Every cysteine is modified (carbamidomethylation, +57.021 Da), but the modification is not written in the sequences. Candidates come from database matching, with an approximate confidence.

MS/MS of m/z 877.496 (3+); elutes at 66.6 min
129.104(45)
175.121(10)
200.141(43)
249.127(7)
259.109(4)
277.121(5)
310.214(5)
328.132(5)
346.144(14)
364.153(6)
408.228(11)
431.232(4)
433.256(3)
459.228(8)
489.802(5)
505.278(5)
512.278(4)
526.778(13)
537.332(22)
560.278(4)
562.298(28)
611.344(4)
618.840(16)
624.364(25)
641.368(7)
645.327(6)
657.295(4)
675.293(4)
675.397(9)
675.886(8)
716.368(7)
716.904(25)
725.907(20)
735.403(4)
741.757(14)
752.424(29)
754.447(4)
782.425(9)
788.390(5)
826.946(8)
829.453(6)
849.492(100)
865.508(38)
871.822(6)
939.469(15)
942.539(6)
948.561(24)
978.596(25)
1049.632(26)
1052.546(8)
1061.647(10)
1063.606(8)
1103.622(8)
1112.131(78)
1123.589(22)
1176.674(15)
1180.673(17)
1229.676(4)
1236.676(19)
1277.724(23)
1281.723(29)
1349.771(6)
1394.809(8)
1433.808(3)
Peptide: (-17.03)-QPAKPPSSYIALITMAILQSPHKR (0.99)
Share of listed intensity explained: 63%
Bonds covered: 15 of 23
Neutral mass: 2629.466 Da
Marked peaks:
* 175.121 = y1+
* 537.332 = y4+
* 624.364 = y5+
* 752.424 = y6+
* 865.508 = y7+
* 433.256 = y7++
* 978.596 = y8+
* 489.802 = y8++
* 1049.632 = y9+
* 1180.673 = y10+
* 1281.723 = y11+
* 641.368 = y11++
* 1394.809 = y12+
* 754.447 = y13++
* 1063.606 = y19++
* 1112.131 = y20++
* 408.228 = b4+
* 505.278 = b5+
* 939.469 = b9+
* 1052.546 = b10+
* 526.778 = b10++
* 1123.589 = b11+
* 562.298 = b11++
* 1236.676 = b12+
* 618.840 = b12++
* 1349.771 = b13+
* 725.907 = b14++
* 826.946 = b16++
* 735.403 = y6-NH3+
* 1103.622 = y20-NH3++
* 716.904 = b14-H2O++
* 782.425 = b15-H2O++
* 871.822 = p-NH3+++
* 200.141 = internal AK
* 645.327 = internal PPSSYI

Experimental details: Sample from Homo sapiens. Proteolytic enzyme: trypsin. MS2 fragmentation method: HCD.